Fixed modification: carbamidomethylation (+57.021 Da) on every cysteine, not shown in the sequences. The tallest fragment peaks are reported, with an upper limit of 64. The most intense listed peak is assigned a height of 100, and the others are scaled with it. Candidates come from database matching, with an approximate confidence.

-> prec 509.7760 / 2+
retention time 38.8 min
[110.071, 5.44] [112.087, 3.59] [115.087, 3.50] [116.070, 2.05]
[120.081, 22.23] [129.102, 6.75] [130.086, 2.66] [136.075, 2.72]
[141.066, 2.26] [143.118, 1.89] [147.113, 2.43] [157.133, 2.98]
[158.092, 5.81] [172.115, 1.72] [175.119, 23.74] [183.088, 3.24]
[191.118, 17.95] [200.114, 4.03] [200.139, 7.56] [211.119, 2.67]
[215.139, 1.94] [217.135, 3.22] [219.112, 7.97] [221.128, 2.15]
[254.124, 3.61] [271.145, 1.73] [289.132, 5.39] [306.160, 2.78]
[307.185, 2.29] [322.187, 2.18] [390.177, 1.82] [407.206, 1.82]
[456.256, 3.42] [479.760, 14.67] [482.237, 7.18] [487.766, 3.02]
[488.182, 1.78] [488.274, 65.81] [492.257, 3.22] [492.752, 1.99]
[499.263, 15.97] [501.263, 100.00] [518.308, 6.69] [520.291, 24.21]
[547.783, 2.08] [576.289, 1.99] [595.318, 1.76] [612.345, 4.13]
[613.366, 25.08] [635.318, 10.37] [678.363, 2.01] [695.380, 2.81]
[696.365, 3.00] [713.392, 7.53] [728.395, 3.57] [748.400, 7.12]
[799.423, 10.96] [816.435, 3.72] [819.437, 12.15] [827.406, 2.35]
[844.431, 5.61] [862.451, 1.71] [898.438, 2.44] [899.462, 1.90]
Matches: {"[+43.0058]-RALDLTMR": "90%"}
Formula: C41H75N15O13S; Theoretical neutral mass: 1017.5389 Da; Explained intensity: 50%; Bond coverage: 7 of 7; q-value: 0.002; Protein: Cytochrome b-c1 complex subunit 7 (Uqcrb, Q9D855); Organism: Mus musculus; Neutral mass: 1017.537 Da; Order not fixed by the main ion series: none
Peak annotations: [(112.087, "imm(R-NH3)"), (158.092, "y1-NH3"), (175.119, "y1"), (200.114, "b1"), (215.139, "int. LT"), (254.124, "b2-NH3"), (289.132, "y2-NH3"), (306.160, "y2"), (390.177, "y3-NH3"), (407.206, "y3"), (482.237, "b4-NH3"), (499.263, "b4"), (501.263, "prec-NH3^2"), (520.291, "y4"), (595.318, "b5-NH3"), (612.345, "b5"), (635.318, "y5"), (695.380, "b6-H2O"), (696.365, "b6-NH3"), (713.392, "b6"), (748.400, "y6"), (816.435, "a7"), (819.437, "y7"), (827.406, "b7-NH3"), (844.431, "b7")]

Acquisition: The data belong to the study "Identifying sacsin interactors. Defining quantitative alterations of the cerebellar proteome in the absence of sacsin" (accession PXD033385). The study's record names Homo sapiens and Mus musculus. Proteins were cut into peptides with trypsin. Spectra were acquired by HCD fragmentation.